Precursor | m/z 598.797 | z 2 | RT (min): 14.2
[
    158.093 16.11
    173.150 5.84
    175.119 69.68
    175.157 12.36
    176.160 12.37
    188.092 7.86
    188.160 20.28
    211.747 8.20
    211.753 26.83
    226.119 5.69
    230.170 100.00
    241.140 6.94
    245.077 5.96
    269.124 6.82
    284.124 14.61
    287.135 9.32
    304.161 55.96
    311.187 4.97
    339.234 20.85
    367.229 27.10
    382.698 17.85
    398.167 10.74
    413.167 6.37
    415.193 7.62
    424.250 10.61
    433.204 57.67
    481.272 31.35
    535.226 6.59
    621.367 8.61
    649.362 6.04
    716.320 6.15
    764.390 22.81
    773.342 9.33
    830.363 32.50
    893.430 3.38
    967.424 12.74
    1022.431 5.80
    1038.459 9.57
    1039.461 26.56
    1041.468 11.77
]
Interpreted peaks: {"158.093": "y1-NH3", "175.119": "y1", "226.119": "internal GPA", "230.170": "intact tag", "245.077": "internal DE", "284.124": "internal PAD", "287.135": "y2-NH3", "304.161": "y2", "339.234": "a1", "367.229": "b1", "382.698": "b6 2+", "413.167": "internal PADE", "415.193": "y3-H2O", "424.250": "b2", "433.204": "y3", "481.272": "b3", "621.367": "a5", "649.362": "b5", "716.320": "y6", "764.390": "b6", "773.342": "y7", "830.363": "y8", "893.430": "b7"}
Sequence: [TMT6plex]-HGGPADEER
Probability: 99%
Runners-up: nothing close
Modified residues: a TMT 6/10/11-plex tag on the N-terminus | Monoisotopic mass: 1195.5785 Da | Backbone bonds with an ion: 7 of 8 | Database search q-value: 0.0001 | Protein's organism: Mus musculus | Residues whose order the peaks leave open: P4-A5

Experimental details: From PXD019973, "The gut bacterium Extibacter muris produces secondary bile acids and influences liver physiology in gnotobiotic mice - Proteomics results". Biological source: Mus musculus. The sample: material: liver. The protein sample was treated with trypsin for digestion. The mass spectrometer used for acquisition was Q Exactive HF.